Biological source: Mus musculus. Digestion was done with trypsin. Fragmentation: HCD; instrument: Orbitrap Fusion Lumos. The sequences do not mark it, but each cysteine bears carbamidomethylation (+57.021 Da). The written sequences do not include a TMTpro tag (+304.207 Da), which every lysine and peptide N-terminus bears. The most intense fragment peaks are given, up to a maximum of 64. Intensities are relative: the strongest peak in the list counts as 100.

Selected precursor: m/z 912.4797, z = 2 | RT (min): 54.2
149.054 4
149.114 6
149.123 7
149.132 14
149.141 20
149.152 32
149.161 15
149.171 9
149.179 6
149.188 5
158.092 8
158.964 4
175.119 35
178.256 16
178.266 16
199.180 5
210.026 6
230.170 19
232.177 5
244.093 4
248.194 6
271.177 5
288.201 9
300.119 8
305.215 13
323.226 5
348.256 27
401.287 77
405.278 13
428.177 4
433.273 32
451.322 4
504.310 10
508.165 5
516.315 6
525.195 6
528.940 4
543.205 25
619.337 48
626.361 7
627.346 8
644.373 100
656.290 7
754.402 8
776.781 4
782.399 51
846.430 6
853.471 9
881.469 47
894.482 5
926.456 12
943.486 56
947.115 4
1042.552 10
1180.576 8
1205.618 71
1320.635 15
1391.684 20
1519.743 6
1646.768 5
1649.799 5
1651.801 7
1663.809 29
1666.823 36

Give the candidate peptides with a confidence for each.
- QADYVPSDQDLLR, firm, 99%

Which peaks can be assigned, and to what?
mz,ion
175.119,y1
288.201,y2
401.287,y3
516.315,y4
644.373,y5
846.430,y7
943.486,y8
1042.552,y9
1205.618,y10
1320.635,y11
1391.684,y12
433.273,b1
504.310,b2
619.337,b3
782.399,b4
881.469,b5
1180.576,b8
158.092,y1-NH3
271.177,y2-NH3
626.361,y5-H2O
627.346,y5-NH3
926.456,y8-NH3
405.278,a1
754.402,a4
853.471,a5
244.093,internal DQ
300.119,internal PSD
428.177,internal PSDQ
543.205,internal PSDQD
656.290,internal PSDQDL
305.215,whole tag